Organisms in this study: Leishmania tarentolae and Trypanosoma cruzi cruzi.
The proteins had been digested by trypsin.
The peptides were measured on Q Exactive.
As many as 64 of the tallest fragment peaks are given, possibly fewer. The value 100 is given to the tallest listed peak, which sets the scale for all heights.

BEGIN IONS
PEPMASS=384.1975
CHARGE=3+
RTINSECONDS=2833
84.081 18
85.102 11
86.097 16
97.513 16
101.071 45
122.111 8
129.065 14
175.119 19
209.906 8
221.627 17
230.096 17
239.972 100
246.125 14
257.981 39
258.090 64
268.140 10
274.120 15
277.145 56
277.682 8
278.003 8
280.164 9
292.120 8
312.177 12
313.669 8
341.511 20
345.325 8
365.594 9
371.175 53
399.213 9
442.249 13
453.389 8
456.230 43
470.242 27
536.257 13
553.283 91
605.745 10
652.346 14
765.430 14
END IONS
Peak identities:
86.097 → Imm-L/I
101.071 → a2+
129.065 → b2+
175.119 → y1+
230.096 → int PC[Carbamidomethyl]-CO
246.125 → int C[Carbamidomethyl]L-CO
258.090 → int PC[Carbamidomethyl]
268.140 → y5-H2O++
274.120 → int C[Carbamidomethyl]L
277.145 → y5++
312.177 → y2+
341.511 → y9+++
371.175 → int PC[Carbamidomethyl]L
399.213 → y3+
456.230 → y4+
470.242 → int PC[Carbamidomethyl]LV
536.257 → y5-NH3+
553.283 → y5+
652.346 → y6+
765.430 → y7+
Sequence: GAPC[Carbamidomethyl]LVPGSHR (confidence 99%)
Mods: carbamidomethylation on C4 | Formula: C48H79N17O14S | Cleavages seen: 8 of 10 | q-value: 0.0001 | Order not shown by the fragments: G1-A2, P3-C4